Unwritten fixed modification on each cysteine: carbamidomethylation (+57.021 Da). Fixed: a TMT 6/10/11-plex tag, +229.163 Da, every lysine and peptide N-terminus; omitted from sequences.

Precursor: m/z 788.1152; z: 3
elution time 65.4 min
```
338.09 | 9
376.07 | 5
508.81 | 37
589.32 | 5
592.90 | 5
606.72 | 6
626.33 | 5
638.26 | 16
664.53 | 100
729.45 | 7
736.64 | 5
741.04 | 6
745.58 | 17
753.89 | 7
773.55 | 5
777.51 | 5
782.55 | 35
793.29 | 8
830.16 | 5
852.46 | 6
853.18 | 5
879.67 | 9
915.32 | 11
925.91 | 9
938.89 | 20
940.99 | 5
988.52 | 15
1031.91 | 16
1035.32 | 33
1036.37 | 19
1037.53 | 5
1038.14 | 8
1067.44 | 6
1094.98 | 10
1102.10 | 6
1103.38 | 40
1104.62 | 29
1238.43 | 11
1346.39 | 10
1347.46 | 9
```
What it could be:
1) ATSGLKPVDNGCVAFVLR	confident
Modified residues: only the fixed ones | Elemental formula: C99[13C]8H178N26[15N]2O29S | Calculated mass: 2361.3244 Da | Protein match: Endoplasmic reticulum transmembrane helix translocase (Atp13a1, Q9EPE9) | Neutral mass: 2361.324 Da | Residues the ladder does not order: T2-L5, P7-D9, N10-C12
Assignments: y(9)+ 1035.32, y(13)++ 852.46, y(17)++ 1031.91, b(6)++ 508.81, b(9)++ 664.53, b(12)++ 830.16, b(13)++ 879.67, b(14)++ 915.32, b(15)++ 988.52, b(16)++ 1038.14, b(17)++ 1094.98, b(11)-H2O++ 741.04, precursor-H2O+++ 782.55, y(9)+ iso1 1036.37

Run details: Biological source: Mus musculus. The peptides come from proteins digested with trypsin. Fragmentation | CID. MS2 resolution: low (0.5 m/z tolerance).